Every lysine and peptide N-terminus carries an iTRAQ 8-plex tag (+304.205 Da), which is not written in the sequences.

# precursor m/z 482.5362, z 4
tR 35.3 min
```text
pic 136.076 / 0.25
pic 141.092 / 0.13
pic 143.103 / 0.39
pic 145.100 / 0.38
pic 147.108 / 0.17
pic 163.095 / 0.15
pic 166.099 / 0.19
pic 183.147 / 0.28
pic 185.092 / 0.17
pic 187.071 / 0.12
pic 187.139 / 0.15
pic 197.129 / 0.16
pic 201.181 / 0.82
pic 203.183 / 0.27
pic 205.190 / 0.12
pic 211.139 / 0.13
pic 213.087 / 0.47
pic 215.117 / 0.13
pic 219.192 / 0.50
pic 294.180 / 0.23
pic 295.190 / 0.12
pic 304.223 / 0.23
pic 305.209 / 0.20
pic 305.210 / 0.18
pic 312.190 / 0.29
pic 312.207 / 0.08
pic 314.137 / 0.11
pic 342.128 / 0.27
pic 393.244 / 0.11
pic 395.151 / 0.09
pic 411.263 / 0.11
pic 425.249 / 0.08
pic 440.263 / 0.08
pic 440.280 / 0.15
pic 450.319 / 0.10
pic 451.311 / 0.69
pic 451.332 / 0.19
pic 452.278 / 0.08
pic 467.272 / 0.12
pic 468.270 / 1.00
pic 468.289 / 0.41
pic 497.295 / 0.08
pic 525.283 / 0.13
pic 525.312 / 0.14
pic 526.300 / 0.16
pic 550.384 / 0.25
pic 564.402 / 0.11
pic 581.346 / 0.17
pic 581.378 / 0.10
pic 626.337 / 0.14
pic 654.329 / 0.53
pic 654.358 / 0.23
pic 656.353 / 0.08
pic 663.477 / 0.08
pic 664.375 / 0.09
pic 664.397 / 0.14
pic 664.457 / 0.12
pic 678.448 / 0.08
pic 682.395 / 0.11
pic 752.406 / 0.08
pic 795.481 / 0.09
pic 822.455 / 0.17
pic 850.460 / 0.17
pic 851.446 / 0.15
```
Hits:
* YITLPDEINLK	confident
Modifications: only the fixed ones
Mass error: -6.8 ppm
Explained intensity: 27%
Protein: Molybdate/tungstate-binding protein WtpA (TEU_00085, A0A097QQW7)
Location: 242-252
Observed mass: 1926.116 Da
Residues the ladder does not order: P5-I8
Fragment matches:
136.076: imm. Y
305.209: cleaved tag
312.190: internal TLP
342.128: internal PDE
440.280: a1
451.311: y1
452.278: y5-NH3^2
468.270: b1
564.402: y2
581.346: b2
664.397: b3-H2O
678.448: y3
682.395: b3
795.481: b4

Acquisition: Sampled organism(s): Thermococcus eurythermalis. Sample conditions: strain: A501; material: cells; medium: Thermococcales rich medium; genome: CP008887-CP008888. Digestion protease: trypsin. Run on TripleTOF 5600.